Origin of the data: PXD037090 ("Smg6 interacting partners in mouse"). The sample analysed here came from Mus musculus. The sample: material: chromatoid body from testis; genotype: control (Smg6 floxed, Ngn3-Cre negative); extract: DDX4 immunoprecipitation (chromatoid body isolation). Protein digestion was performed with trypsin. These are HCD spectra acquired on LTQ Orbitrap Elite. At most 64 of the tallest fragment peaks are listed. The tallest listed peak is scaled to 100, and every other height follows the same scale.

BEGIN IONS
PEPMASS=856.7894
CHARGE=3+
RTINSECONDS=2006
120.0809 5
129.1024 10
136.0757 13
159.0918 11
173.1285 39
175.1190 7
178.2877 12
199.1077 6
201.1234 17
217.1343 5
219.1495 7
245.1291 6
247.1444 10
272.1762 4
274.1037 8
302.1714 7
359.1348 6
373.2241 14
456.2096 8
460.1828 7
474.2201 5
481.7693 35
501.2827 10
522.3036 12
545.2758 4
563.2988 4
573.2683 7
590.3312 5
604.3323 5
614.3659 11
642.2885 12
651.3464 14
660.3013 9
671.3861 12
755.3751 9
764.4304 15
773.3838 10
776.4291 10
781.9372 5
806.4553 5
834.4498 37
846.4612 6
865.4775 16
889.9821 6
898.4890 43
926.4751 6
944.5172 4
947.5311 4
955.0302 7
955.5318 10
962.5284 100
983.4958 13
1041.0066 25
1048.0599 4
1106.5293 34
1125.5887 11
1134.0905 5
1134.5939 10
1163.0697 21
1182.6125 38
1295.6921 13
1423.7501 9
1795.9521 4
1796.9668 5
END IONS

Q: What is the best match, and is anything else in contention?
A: SLTGDWIPFKQLGYPTLEAYLR [99%]

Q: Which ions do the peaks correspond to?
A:
* 962.5284 = y8
* 898.4890 = y15(2+)
* 173.1285 = a2
* 1182.6125 = y10
* 481.7693 = y8(2+)
* 201.1234 = b2
* 865.4775 = y7
* 764.4304 = y6
* 651.3464 = y5
* 373.2241 = int(PFK)
* 1295.6921 = y11
* 136.0757 = imm. Y
* 671.3861 = int(PFKQLG)
* 522.3036 = y4
* 642.2885 = b6-18
* 1125.5887 = y9
* 614.3659 = int(PFKQL)
* 159.0918 = imm. W
* 1134.5939 = y19(2+) 13C
* 955.5318 = y16(2+) 13C
* 776.4291 = y13(2+)
* 773.3838 = b7
* 501.2827 = int(PFKQ)
* 755.3751 = b7-18
* 660.3013 = b6
* 1423.7501 = y12
* 456.2096 = b5-18
* 274.1037 = int(TGD)
* 955.0302 = y16(2+)
* 460.1828 = int(TGDW)
* 302.1714 = b3
* 175.1190 = y1
* 245.1291 = int(PF)
* 889.9821 = y15-17(2+)
* 359.1348 = int(GDW)
* 199.1077 = int(PT)
* 1796.9668 = y15 13C
* 1134.0905 = y19(2+)
* 217.1343 = int(PF-28)
* 474.2201 = b5
* 120.0809 = imm. F
* 1048.0599 = y17(2+)
* 1795.9521 = y15
* 944.5172 = y8-18
* 563.2988 = y9(2+)

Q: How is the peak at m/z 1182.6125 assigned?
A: The peak at m/z 1182.6125 comes from y10, that is, the last 10 residues (GYPTLEAYLR), charge 1+.

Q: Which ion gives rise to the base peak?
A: Assignment for m/z 962.5284: y8, i.e. the last 8 residues (PTLEAYLR), charge 1+.

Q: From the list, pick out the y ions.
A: y1, y4, y5, y6, y7, y8, y9, y10, y11, y12, y13, y15, y16, y17 and y19.

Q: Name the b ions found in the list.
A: b2, b3, b5, b6 and b7.